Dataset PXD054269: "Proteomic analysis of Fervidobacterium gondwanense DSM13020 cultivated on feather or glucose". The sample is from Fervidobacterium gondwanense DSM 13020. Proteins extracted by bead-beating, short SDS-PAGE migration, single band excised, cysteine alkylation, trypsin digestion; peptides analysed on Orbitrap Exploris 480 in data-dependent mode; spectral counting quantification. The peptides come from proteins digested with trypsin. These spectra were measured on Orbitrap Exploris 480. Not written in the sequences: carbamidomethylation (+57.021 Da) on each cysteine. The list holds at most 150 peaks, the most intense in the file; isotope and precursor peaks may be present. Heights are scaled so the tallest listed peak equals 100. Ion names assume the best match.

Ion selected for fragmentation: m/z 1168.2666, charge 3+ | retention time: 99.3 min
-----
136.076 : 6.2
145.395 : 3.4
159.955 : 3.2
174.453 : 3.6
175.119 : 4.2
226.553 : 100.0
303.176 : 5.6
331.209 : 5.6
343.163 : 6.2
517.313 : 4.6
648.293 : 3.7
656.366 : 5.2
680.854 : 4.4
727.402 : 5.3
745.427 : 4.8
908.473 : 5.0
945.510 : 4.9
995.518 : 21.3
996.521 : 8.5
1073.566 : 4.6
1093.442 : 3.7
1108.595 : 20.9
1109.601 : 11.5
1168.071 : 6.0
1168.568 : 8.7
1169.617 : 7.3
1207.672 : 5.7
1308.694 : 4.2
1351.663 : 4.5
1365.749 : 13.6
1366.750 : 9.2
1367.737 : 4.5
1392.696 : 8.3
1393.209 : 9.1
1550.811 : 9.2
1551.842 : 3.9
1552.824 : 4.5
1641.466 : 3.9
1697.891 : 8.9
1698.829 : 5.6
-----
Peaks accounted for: 175.119: y1 +R, 303.176: y3 +AG, 517.313: y5 +TI, 745.427: y7 +ID, 908.473: y8 +Y, 995.518: y9 +S, 1108.595: y10 +L, 1207.672: y11 +V, 1308.694: y12 +T, 1365.749: y13 +G, 1550.811: y15 +GQ, 1697.891: y16 +F, 656.366: b6, 727.402: b7 +A, 945.510: b9 +FA, 1073.566: b10 +Q, 343.163: int. LND, 136.076: Y immonium, 996.521: y9 M+1, 1109.601: y10 M+1, 1366.750: y13 M+1
Best hit: LLDDKAAFAQGGYLNDIFGQGTVLSYIDTIAGR 99%
Modified residues: none
Formula: C158H244N40O50
Precursor error: -0.0 ppm
Explained intensity: 47%
Species: Fervidobacterium gondwanense